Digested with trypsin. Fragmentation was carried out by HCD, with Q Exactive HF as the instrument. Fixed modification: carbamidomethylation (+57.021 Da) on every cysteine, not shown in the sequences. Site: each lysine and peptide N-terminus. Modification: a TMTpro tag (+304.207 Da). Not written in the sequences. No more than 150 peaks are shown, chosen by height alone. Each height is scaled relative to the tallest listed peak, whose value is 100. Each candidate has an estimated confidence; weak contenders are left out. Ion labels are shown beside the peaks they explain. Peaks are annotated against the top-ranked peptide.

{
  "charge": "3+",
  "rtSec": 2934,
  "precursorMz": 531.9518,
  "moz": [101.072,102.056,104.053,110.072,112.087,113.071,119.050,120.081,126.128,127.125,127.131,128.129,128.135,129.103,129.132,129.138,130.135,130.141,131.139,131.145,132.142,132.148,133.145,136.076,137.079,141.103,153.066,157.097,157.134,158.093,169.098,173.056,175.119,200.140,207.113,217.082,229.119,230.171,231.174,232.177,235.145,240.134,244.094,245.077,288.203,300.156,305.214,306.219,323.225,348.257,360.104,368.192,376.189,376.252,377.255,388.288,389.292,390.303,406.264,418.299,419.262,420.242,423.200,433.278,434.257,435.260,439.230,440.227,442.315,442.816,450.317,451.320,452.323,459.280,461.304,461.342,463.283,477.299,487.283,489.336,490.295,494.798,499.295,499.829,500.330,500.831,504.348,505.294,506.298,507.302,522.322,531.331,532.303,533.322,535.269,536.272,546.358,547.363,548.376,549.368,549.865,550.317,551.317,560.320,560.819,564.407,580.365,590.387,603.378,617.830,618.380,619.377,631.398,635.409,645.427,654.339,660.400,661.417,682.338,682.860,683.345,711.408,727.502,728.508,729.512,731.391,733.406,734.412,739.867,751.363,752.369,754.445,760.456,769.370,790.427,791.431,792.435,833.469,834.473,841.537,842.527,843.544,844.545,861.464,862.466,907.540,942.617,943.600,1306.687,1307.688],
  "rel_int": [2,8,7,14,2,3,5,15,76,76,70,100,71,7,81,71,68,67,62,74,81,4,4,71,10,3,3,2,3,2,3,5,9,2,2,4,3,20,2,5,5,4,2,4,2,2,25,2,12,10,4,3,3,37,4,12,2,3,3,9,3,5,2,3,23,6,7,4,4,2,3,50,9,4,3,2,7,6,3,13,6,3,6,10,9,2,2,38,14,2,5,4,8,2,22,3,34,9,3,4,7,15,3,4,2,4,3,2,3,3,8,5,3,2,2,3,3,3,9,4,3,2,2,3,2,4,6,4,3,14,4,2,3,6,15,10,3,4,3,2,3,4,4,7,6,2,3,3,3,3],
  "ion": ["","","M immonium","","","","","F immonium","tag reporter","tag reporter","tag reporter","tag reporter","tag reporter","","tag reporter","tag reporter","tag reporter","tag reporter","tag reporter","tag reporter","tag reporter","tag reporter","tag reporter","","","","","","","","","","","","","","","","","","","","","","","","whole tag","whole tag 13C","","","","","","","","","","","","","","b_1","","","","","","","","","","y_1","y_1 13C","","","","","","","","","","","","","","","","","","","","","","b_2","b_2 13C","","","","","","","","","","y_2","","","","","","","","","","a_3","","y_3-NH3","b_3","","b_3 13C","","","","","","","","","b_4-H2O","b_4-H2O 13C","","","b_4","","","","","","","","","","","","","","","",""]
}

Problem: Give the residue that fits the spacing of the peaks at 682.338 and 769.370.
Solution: The residue matching the gap of 87.032 is serine (S), residue mass 87.032.

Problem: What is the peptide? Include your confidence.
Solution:
#1 DDFSM(ox)NIK (firm)
Looks chimeric with: EAIDGAYVDKK (4+, m/z 531.07): b_2 505.294, b_3 618.380, b_4 733.406, b_5 790.427, b_6 861.464